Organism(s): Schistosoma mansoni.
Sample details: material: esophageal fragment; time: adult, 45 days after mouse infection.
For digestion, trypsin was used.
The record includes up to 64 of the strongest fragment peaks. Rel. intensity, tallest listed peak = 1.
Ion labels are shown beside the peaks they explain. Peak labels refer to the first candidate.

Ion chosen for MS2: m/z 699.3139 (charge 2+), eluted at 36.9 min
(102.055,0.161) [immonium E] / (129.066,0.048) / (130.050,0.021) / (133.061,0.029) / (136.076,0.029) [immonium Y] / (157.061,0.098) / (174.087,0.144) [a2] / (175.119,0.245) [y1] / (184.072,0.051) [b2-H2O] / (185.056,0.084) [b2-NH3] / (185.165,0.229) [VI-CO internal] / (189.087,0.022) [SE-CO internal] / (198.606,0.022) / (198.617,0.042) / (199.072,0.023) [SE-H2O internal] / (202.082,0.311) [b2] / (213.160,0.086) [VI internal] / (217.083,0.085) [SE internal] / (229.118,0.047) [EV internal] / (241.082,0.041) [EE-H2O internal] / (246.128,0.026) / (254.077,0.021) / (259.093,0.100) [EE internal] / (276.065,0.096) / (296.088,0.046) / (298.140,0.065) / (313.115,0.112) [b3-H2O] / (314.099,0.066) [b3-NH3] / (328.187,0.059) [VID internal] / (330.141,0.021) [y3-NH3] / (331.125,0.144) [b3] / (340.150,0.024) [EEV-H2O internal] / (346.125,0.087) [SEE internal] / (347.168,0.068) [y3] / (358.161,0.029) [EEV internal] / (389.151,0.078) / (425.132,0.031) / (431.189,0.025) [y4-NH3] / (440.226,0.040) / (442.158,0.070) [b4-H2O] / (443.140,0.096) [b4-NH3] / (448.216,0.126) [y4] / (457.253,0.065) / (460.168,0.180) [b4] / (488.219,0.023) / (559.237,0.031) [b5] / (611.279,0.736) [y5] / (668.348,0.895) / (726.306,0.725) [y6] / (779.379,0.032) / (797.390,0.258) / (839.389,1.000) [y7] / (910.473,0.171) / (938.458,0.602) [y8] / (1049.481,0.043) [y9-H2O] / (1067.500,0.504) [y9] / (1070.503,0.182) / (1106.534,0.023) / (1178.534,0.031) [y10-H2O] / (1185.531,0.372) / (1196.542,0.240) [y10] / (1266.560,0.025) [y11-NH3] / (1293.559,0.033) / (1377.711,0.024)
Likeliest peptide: NSEEVIDYTGDR
Confidence in the match: 99%
Elemental formula: C57H88N16O25; Monoisotopic mass: 1396.6107 Da; Mass error: +1.9 ppm; Bonds covered: 9 of 11; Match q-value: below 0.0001